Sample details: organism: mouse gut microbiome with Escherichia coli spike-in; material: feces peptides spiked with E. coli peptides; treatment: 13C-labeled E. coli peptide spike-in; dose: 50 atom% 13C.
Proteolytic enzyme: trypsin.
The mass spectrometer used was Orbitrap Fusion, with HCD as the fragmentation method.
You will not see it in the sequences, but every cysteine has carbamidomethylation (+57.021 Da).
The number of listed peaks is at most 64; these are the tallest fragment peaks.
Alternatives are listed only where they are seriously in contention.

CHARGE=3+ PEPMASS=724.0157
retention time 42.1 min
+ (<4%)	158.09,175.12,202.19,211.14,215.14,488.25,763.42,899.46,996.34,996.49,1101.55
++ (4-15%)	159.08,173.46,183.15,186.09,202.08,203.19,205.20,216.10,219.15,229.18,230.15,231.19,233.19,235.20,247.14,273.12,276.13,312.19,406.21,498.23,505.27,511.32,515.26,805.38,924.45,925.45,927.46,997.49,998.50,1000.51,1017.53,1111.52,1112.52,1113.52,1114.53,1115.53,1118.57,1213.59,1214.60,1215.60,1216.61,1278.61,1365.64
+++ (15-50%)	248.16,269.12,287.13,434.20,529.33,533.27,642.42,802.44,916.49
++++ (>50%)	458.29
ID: GTQFVSNASCTTNCLAPITK
Confidence: confident, 99%
Alternatives: none
PTMs: only the fixed ones; Molecular formula: C90H148N26O32S2; Calculated mass: 2169.0194 Da; Error: +2.7 ppm; Bonds covered: 14 of 19; Residues the ladder does not order: G1-T2, S6-A8, P17-I18, T19-K20
What each peak is: 248.16: y2, 458.29: y4, 529.33: y5, 642.42: y6, 802.44: y7, 916.49: y8, 1017.53: y9, 1118.57: y10, 1278.61: y11, 1365.64: y12, 159.08: b2, 287.13: b3, 434.20: b4, 533.27: b5, 805.38: b8, 230.15: y2-H2O, 511.32: y5-H2O, 899.46: y8-NH3, 1000.51: y9-NH3, 1101.55: y10-NH3, 269.12: b3-H2O, 515.26: b5-H2O, 406.21: a4, 505.27: a5, 158.09: internal NA-CO, 183.15: internal PI-CO, 186.09: internal NA, 202.08: internal SN, 211.14: internal PI, 215.14: internal IT, 216.10: internal TN, 219.15: internal FV-CO, 247.14: internal FV, 273.12: internal SNA, 276.13: internal QF, 312.19: internal PIT